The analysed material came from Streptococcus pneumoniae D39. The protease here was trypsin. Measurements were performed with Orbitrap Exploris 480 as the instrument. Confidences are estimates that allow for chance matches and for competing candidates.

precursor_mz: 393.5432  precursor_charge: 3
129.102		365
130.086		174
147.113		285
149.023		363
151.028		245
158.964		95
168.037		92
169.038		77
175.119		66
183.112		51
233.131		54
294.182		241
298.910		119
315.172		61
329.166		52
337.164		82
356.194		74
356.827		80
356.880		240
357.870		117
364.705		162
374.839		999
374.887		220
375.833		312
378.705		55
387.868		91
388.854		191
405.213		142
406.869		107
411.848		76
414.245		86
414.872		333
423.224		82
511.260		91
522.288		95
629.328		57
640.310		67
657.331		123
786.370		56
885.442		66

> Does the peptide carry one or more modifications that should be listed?
None to report.

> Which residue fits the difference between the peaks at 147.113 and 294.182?
A difference of 147.069 is observed; it matches phenylalanine (F), residue mass 147.068.

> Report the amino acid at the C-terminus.
The residue is lysine (K).

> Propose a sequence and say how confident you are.
RKENEVEFK (99%)

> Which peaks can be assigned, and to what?
y1-H2O 129.102, y1-NH3 130.086, y1 147.113, y2 294.182, b5++ 329.166, b6++ 378.705, prec-NH3+++ 387.868, y3-H2O 405.213, b3 414.245, y3 423.224, b4-NH3 511.260, y4 522.288, b5-NH3 640.310, b5 657.331, b7 885.442

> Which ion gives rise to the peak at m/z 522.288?
The peak at m/z 522.288 is y4: the last 4 residues (VEFK), charge 1+.

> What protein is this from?
ABC transporter, ATP-binding protein (SPD_1167, A0A0H2ZN10), residues 622 to 630.

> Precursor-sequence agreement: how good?
Theoretical m/z 393.5437; mass error -1.2 ppm.